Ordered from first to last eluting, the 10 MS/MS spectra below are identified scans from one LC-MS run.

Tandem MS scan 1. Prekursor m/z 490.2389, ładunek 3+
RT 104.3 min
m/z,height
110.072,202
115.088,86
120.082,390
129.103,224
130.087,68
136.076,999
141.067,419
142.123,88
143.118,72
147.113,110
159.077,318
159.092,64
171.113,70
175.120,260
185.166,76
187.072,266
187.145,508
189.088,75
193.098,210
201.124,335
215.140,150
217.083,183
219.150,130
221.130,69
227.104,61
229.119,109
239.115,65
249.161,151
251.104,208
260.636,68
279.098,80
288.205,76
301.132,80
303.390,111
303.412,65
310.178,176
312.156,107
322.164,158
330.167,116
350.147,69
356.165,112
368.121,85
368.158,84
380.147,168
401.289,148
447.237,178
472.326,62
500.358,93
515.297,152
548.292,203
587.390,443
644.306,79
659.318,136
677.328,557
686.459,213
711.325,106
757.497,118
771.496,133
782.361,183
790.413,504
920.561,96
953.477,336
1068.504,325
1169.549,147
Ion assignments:
147.11	y1 +K
310.18	y2 +Y
447.24	y3 +H
677.33	y5 +Q[Deamidated]T
790.41	y6 +I
953.48	y7 +Y
1068.50	y8 +D
1169.55	y9 +T
187.07	b2 +AD
129.10	y1-H2O
130.09	y1-NH3
659.32	y5-H2O
330.17	y5-H2O++
159.08	a2
350.15	internal Q[Deamidated]TH-H2O
368.16	internal Q[Deamidated]TH
380.15	internal TDY
110.07	immonium H
136.08	immonium Y
Sequence: ADLTDYIQ[Deamidated]THYK
Confidence: 0.99
Lower-ranked matches: none in contention
Theoretical neutral mass: 1467.6882 Da; Residues the ladder does not order: A1-D2, Q8-T9

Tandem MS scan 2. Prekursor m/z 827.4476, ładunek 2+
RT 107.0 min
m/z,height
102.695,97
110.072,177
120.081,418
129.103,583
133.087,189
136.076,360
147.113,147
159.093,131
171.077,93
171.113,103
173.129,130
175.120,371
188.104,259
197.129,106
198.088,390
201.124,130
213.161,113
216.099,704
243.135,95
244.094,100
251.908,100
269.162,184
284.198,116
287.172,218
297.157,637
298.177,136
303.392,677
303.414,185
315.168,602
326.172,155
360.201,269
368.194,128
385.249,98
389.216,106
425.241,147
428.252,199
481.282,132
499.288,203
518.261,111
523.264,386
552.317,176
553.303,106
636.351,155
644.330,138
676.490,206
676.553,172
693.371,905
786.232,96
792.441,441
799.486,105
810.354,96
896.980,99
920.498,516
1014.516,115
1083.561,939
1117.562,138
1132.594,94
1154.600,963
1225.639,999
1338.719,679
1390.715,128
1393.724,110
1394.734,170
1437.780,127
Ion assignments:
175.12	y1 +R
360.20	y3 +AN
523.26	y4 +Y
636.35	y5 +I
693.37	y6 +G
792.44	y7 +V
920.50	y8 +Q
1083.56	y9 +Y
1154.60	y10 +A
1225.64	y11 +A
1338.72	y12 +L
1437.78	y13 +V
216.10	b2 +NT
315.17	b3 +V
428.25	b4 +L
499.29	b5 +A
198.09	b2-H2O
297.16	b3-H2O
481.28	b5-H2O
552.32	b6-H2O
553.30	b6-NH3
188.10	a2
287.17	a3
171.11	internal GI
173.13	internal TV-CO
201.12	internal TV
213.16	internal VL
284.20	internal VLA
385.25	internal TVLA
136.08	immonium Y
Sequence: NTVLAAYQVGIYANR at M+1
Confidence: 0.99
Lower-ranked matches: none in contention
Theoretical neutral mass: 1651.8682 Da; Residues the ladder does not order: N1-T2, A13-N14

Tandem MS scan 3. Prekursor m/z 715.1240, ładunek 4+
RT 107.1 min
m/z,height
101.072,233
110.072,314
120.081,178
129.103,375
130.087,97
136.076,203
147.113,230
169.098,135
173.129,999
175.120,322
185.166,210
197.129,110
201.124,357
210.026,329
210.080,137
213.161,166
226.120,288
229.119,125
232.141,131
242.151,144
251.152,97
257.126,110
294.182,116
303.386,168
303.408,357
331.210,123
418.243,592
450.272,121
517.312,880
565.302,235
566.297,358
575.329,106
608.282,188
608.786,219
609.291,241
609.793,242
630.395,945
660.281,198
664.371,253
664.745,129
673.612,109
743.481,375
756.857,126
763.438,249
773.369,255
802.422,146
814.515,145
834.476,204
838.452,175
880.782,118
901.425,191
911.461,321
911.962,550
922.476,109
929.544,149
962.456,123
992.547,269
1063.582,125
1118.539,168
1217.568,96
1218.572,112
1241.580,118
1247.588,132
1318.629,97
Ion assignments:
175.12	y1 +R
566.30	y4 +YID
802.42	y6 +HV
962.46	y7 +C[Carbamidomethyl]
1118.54	y9 +GV
1247.59	y10 +E
1318.63	y11 +A
756.86	y13++ +GH
911.46	y16++ +PVL
201.12	b2 +SI
922.48	b8
664.37	b12-NH3++
173.13	a2
575.33	internal PVLGHA
101.07	immonium Q
110.07	immonium H
136.08	immonium Y
911.96	y16++ iso1
Sequence: SIQQQSLHIPVLGHAEGVC[Carbamidomethyl]HVYIDR at M+1
Confidence: 0.90
Lower-ranked matches: none in contention
Theoretical neutral mass: 2855.4501 Da; Residues the ladder does not order: S1-I2, Q3-H8, P10-L12, G13-H14, G17-V18, H20-V21, Y22-D24

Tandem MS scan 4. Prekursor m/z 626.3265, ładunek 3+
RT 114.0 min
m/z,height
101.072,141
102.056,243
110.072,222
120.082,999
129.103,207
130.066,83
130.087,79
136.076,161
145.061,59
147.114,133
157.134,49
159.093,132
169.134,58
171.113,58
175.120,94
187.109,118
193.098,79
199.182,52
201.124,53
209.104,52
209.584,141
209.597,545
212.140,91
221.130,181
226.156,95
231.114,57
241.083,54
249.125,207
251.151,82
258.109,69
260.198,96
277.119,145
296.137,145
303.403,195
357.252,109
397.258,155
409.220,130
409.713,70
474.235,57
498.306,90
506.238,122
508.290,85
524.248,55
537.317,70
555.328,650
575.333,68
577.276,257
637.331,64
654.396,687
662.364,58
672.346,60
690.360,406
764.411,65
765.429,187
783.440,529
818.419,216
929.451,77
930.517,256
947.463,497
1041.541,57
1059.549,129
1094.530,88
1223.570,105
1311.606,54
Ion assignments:
147.11	y1 +K
260.20	y2 +L
397.26	y3 +H
498.31	y4 +T
555.33	y5 +G
654.40	y6 +V
783.44	y7 +E
930.52	y8 +F
1059.55	y9 +E
506.24	b5
577.28	b6 +A
690.36	b7 +I
818.42	b8 +Q
409.71	b8++
947.46	b9 +E
474.24	b9++
1094.53	b10 +F
1223.57	b11 +E
129.10	y1-H2O
130.09	y1-NH3
537.32	y5-H2O
765.43	y7-H2O
1041.54	y9-H2O
672.35	b7-H2O
929.45	b9-H2O
145.06	a2
662.36	a7
209.10	internal HA
249.13	internal EF-CO
251.15	internal HL
258.11	internal QE
277.12	internal EF
296.14	internal GTH
409.22	internal GTHL
101.07	immonium Q
102.06	immonium E
110.07	immonium H
120.08	immonium F
Sequence: N[Deamidated]GPVHAIQEFEVGTHLK
Confidence: 0.99
Lower-ranked matches: none in contention
Theoretical neutral mass: 1875.9479 Da; Residues the ladder does not order: N1-H5

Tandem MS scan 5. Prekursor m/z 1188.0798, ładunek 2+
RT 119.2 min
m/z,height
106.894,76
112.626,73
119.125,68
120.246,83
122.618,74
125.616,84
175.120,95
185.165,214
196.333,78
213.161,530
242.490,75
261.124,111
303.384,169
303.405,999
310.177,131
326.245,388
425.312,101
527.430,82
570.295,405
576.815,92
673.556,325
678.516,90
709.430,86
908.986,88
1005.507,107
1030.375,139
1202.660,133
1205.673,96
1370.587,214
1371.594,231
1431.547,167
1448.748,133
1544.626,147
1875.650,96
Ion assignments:
310.18	y2 +YK
570.30	y4 +PY
1370.59	y11
213.16	b2 +IV
326.25	b3 +I
425.31	b4 +V
709.43	b7-H2O
185.17	a2
1371.59	y11 iso1
Sequence: IVIVSQSFEPDC[Carbamidomethyl]DLAEPYYK at M+2
Confidence: 0.90
Lower-ranked matches: none in contention
Theoretical neutral mass: 2372.1246 Da; Residues the ladder does not order: I1-V2, S5-E9, P10-E16, P17-Y18, Y19-K20

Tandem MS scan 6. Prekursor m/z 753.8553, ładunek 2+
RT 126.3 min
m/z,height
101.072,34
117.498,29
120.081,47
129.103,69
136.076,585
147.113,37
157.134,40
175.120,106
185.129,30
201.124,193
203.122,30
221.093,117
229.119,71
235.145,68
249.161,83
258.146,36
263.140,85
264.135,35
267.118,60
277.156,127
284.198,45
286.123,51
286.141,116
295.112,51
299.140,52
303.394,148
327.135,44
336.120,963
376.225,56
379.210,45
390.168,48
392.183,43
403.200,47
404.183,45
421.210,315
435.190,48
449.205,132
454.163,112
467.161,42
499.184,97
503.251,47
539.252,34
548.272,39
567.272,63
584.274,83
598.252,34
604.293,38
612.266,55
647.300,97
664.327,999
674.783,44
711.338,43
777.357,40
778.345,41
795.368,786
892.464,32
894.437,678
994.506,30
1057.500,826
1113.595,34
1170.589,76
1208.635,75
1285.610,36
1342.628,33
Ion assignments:
175.12	y1 +R
379.21	y3 +FG
567.27	y5 +GM
664.33	y6 +P
795.37	y7 +M
894.44	y8 +V
1057.50	y9 +Y
1170.59	y10 +I
1285.61	y11 +D
1342.63	y12 +G
221.09	b2 +YG
336.12	b3 +D
449.21	b4 +I
612.27	b5 +Y
711.34	b6 +V
647.30	y6-NH3
778.35	y7-NH3
421.21	a4
584.27	a5
201.12	internal DI-CO
229.12	internal DI
235.15	internal YV-CO
249.16	internal IY-CO
263.14	internal YV
277.16	internal IY
286.12	internal MPG
286.14	internal GDI
376.23	internal IYV
392.18	internal DIY
120.08	immonium F
136.08	immonium Y
Sequence: YGDIYVMPGMFGR at M+1
Confidence: 0.99
Lower-ranked matches: none in contention
Theoretical neutral mass: 1504.6843 Da; Residues the ladder does not order: G9-M10, F11-G12

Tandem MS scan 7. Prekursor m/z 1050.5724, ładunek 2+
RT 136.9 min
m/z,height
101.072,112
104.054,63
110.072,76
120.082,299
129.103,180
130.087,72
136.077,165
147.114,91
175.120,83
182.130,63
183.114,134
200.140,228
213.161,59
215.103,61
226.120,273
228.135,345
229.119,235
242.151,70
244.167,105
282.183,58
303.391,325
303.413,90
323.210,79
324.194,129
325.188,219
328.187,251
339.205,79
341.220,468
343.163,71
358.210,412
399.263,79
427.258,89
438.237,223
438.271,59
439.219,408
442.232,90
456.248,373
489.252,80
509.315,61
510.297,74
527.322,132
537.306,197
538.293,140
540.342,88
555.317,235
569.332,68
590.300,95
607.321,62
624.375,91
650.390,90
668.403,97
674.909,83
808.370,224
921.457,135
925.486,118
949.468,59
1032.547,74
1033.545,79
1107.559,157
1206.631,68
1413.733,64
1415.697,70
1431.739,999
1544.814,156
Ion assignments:
147.11	y1 +K
358.21	y3 +PN
489.25	y4 +M
590.30	y5 +T
808.37	y7 +SM
921.46	y8 +I
1107.56	y10 +SV
1206.63	y11 +V
1431.74	y13 +PQ
1544.81	y14 +L
228.14	b2 +QV
341.22	b3 +L
456.25	b4 +D
555.32	b5 +V
668.40	b6 +L
129.10	y1-H2O
130.09	y1-NH3
1413.73	y13-H2O
323.21	b3-H2O
324.19	b3-NH3
438.24	b4-H2O
439.22	b4-NH3
537.31	b5-H2O
538.29	b5-NH3
650.39	b6-H2O
101.07	a1
200.14	a2
527.32	a5
213.16	internal VL
215.10	internal DV
226.12	internal PQ
229.12	internal LD
325.19	internal PQV
328.19	internal VLD
339.21	internal LPQ
399.26	internal VSVI
427.26	internal VLDV
438.27	internal VLPQ
624.38	internal PQVSVI
104.05	immonium M
Sequence: QVLDVLPQVSVISMTMPNK at M+1
Confidence: 0.99
Lower-ranked matches: none in contention
Theoretical neutral mass: 2098.1166 Da; Residues the ladder does not order: Q1-V2, P7-Q8, S10-V11, S13-M14, P17-N18

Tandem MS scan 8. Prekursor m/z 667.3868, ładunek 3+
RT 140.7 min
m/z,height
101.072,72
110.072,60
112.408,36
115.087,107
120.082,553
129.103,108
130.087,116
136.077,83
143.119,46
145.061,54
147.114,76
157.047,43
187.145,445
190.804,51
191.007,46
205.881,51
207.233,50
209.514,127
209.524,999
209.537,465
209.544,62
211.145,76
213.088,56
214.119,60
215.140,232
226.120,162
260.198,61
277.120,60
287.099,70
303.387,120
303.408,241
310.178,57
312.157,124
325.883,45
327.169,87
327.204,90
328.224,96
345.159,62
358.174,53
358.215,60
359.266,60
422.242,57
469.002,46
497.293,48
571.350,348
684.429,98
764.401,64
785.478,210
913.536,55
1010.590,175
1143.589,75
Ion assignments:
147.11	y1 +K
260.20	y2 +L
359.27	y3 +V
571.35	y5 +PD
684.43	y6 +I
785.48	y7 +T
913.54	y8 +Q
1010.59	y9 +P
215.14	b2 +TI
328.22	b3 +I
129.10	y1-H2O
130.09	y1-NH3
187.15	a2
312.16	internal PDV
327.17	internal PQT
327.20	internal IVN
345.16	internal VNM
101.07	immonium Q
120.08	immonium F
Sequence: TIIVNMIGFPQTIPDVLK at M+1
Confidence: 0.98
Lower-ranked matches: none in contention
Theoretical neutral mass: 1998.1224 Da; Residues the ladder does not order: T1-I2, V4-F9, P14-D15

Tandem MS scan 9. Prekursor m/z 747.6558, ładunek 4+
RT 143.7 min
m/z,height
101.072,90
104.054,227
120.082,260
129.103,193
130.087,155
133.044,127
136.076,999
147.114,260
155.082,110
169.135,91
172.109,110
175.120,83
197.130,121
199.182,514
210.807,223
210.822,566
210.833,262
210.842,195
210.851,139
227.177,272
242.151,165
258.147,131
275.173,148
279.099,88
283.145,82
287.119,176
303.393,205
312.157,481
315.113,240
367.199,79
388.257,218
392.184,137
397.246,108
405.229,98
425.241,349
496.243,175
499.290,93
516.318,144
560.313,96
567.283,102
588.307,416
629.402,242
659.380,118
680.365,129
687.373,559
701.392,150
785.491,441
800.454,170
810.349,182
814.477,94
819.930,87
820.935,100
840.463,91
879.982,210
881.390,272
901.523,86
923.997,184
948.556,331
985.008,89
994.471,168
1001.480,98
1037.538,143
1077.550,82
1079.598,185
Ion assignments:
147.11	y1 +K
275.17	y2 +Q
388.26	y3 +L
516.32	y4 +Q
629.40	y5 +L
785.49	y7 +GV
948.56	y8 +Y
1079.60	y9 +M
879.98	y16++
227.18	b2 +II
814.48	b7
129.10	y1-H2O
130.09	y1-NH3
258.15	y2-NH3
499.29	y4-NH3
199.18	a2
312.16	internal PVD
315.11	internal PGC[Carbamidomethyl]
367.20	internal PPTA
392.18	internal DIY
425.24	internal IPVD
496.24	internal PPTAE
567.28	internal PPTAEA
588.31	internal PVDIY
687.37	internal PVDIYV
101.07	immonium Q
104.05	immonium M
133.04	immonium C(cam)
136.08	immonium Y
Sequence: IIPVDIYVPGC[Carbamidomethyl]PPTAEALMYGVLQLQK at M+2
Confidence: 0.90
Lower-ranked matches: none in contention
Theoretical neutral mass: 2984.5755 Da; Residues the ladder does not order: P3-Y7, V8-C11, P12-L18, G21-V22

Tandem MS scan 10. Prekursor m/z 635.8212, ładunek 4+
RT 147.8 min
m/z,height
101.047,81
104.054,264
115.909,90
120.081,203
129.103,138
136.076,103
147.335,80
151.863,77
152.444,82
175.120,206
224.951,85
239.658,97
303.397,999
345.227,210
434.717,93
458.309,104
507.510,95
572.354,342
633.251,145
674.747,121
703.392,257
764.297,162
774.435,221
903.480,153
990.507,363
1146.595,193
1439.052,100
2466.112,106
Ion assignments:
175.12	y1 +R
345.23	y3 +AV
458.31	y4 +L
572.35	y5 +N
703.39	y6 +M
774.44	y7 +A
903.48	y8 +E
990.51	y9 +S
1146.60	y11 +GV
633.25	b5
764.30	b6 +M
104.05	immonium M
Sequence: LC[Carbamidomethyl]NNMMLAISMIGVSEAMNLAVR at M+2
Confidence: 0.99
Lower-ranked matches: none in contention
Theoretical neutral mass: 2537.2296 Da; Residues the ladder does not order: L1-M5, L7-I12, G13-V14, A21-V22

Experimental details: The specimen is from Drosophila melanogaster. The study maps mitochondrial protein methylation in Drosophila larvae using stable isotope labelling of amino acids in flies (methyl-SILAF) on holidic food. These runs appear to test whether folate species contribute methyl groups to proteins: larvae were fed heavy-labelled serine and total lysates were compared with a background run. Digestion protease: trypsin. Fragment ions were generated by HCD.